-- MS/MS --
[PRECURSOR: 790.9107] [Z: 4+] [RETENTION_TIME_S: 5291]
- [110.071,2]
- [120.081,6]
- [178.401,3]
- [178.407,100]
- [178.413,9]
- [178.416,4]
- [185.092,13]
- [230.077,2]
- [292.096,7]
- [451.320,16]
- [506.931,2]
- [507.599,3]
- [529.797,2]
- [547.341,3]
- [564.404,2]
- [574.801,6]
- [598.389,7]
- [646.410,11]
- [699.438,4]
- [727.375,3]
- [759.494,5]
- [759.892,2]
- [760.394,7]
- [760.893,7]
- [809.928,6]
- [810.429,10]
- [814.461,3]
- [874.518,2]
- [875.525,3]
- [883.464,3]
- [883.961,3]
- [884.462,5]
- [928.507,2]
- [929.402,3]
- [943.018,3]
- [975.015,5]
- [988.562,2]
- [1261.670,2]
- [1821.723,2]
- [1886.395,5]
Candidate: (+304.21)-ELVLDNC(+57.02)LC(+57.02)VNGEIEGLNDTFK(+304.21)
Match confidence: very strong
Modifications: a TMTpro tag on the N-terminus, carbamidomethylation on C7, carbamidomethylation on C9 and a TMTpro tag on K22; Precursor error: +1.9 ppm; Intensity explained: 23%; Protein match: Acidic leucine-rich nuclear phosphoprotein 32 family member E (ANP32E, Q9BTT0); Protein positions: 21-42; Precursor neutral mass: 3159.614 Da
Interpreted peaks: 120.08 -> imm. F, 451.32 -> y1, 547.34 -> b2, 598.39 -> y2, 646.41 -> b3, 699.44 -> y3, 759.49 -> b4, 814.46 -> y4, 874.52 -> b5, 928.51 -> y5, 988.56 -> b6, 1261.67 -> b8

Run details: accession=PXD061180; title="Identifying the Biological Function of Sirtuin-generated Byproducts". The material is from Homo sapiens. The sample: strain: HCT116; material: cell lysate; extract: soluble fraction after 48-58 °C heat gradient; multiplexed treatments: water control, O-acetyl-ADP-ribose, ADP-ribose, nicotinamide, NAD, AMP (1 mM each). Cleaved with trypsin. Instrument and fragmentation method: Orbitrap Fusion Lumos, HCD.